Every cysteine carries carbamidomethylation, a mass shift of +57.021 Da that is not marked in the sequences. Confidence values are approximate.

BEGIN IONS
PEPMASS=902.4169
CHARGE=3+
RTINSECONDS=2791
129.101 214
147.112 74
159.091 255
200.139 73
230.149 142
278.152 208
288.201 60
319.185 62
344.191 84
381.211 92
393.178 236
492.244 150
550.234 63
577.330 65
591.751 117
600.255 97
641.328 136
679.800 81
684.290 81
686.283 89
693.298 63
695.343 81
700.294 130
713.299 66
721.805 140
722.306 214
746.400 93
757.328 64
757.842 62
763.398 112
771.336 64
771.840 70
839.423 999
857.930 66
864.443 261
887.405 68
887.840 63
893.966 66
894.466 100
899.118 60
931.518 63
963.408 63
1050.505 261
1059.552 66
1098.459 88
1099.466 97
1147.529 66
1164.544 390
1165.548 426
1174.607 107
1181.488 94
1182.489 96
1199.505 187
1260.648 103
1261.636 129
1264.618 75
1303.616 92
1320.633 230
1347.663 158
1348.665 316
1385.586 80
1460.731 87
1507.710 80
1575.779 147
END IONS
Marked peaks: y1 = 147.11, y2 = 278.15, y3 = 393.18, y4 = 492.24, y7 = 763.40, y8 = 864.44, y10 = 1050.51, y11 = 1164.54, y13 = 1320.63, b2 = 200.14, b6 = 695.34, b9 = 1098.46, b10 = 1199.51, b10++ = 600.26, b11 = 1385.59, b11++ = 693.30, b12++ = 721.81, b13++ = 771.34, y1-H2O = 129.10, y11-NH3 = 1147.53, y13-NH3 = 1303.62, b3-H2O = 319.19, b10-H2O = 1181.49, b11-H2O++ = 684.29, b17-NH3++ = 963.41, immonium W = 159.09, b12++ M+1 = 722.31, b13++ M+1 = 771.84, b9 M+1 = 1099.47, y11 M+1 = 1165.55, b10-H2O M+1 = 1182.49
Candidate peptides:
#1 AKHTQENCETWGVNGETGTLVDMK: secure, 99%
Mods: only the fixed ones; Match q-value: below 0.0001; Protein: T-complex protein 1 subunit gamma (CCT3, P49368); Measured neutral mass: 2704.229 Da; Order not shown by the fragments: A1-K2, H3-E6, N7-E9, G15-E16, G18-L20

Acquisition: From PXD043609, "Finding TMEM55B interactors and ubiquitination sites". Sampled organism(s): Homo sapiens. Sample conditions: strain: U2OS; material: cells; genotype: overexpression of TMEM55B-GFP; extract: GFP immunoprecipitation, gel bands. Digestion protease: trypsin. Precursors were fragmented using HCD; instrument: Orbitrap Fusion Lumos.